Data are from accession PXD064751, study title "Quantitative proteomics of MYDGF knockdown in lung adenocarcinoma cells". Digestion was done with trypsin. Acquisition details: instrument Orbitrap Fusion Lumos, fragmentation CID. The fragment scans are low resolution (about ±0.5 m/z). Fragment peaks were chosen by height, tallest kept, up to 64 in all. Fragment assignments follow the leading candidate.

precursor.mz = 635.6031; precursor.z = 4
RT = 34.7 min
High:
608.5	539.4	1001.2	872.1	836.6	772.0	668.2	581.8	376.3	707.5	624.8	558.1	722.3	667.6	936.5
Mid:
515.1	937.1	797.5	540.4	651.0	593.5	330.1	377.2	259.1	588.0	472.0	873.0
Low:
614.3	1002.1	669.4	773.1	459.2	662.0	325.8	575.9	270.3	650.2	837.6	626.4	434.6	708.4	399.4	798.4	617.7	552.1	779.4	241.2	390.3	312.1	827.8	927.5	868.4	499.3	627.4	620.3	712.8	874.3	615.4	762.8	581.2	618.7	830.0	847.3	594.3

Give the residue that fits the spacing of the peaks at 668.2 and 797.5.
The step is 129.3; glutamate (E) has residue mass 129.0 and matches it.

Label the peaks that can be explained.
{"376.3": "y(1)", "377.2": "y(1) iso1", "539.4": "y(2)", "540.4": "y(2) iso1", "593.5": "b(6)++", "651.0": "b(7)++", "668.2": "y(3)", "669.4": "y(3) iso1", "707.5": "b(8)++", "772.0": "b(9)++", "797.5": "y(4)", "798.4": "y(4) iso1", "836.6": "b(10)++", "868.4": "y(5)", "872.1": "b(11)++", "936.5": "b(12)++", "1001.2": "b(13)++"}

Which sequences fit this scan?
#1 [TMT6plex]-ILENEK[TMT6plex]DLEEAEEYK[TMT6plex] | 99%

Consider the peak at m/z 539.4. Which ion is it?
Identity of m/z 539.4: y(2) - the last 2 residues (YK), charge 1+.